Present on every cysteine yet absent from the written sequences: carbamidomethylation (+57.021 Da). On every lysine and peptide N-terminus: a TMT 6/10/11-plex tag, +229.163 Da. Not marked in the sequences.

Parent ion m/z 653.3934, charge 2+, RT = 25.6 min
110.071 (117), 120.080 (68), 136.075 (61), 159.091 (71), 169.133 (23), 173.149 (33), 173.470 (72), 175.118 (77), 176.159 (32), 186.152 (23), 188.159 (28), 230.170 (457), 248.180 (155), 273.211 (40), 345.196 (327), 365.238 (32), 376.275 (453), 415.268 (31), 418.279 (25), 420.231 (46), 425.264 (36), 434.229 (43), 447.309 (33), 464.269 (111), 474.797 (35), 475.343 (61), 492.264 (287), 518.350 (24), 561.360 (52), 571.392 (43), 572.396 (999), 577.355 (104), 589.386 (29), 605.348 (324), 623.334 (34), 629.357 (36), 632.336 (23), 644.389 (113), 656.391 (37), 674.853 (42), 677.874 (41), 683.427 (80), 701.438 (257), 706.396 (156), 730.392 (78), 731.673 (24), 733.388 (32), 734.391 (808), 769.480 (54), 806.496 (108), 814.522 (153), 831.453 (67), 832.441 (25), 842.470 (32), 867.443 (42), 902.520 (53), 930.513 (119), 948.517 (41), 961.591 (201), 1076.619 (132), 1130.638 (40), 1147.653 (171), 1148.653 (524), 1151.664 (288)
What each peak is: [(376.275, "y1 +K"), (475.343, "y2 +V"), (572.396, "y3 +P"), (701.438, "y4 +E"), (814.522, "y5 +L"), (961.591, "y6 +F"), (345.196, "b1 +D"), (492.264, "b2 +F"), (605.348, "b3 +L"), (734.391, "b4 +E"), (930.513, "b6 +PV"), (683.427, "y4-H2O"), (464.269, "a2"), (577.355, "a3"), (706.396, "a4"), (902.520, "a6"), (644.389, "precursor-H2O^2"), (120.080, "imm(F)"), (230.170, "whole tag")]
Ranked matches:
1. DFLEPVK, probability 99%
Modifications: only the fixed ones | Calculated mass: 1304.7746 Da | Error: -1.8 ppm | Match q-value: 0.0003 | Precursor neutral mass: 1304.772 Da

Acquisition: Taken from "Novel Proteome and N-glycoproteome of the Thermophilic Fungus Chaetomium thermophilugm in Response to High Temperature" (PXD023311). Source organism: Thermochaetoides thermophila. Sample conditions: strain: CGMCC 3.17990; material: mycelium; medium: CCM medium; time: 3 days growth; temperature: 30, 50 and 55 °C mixed in one TMT set; fraction: 17. The digest was prepared with trypsin. Peptides were fragmented with HCD and the spectra were recorded on Q Exactive Plus.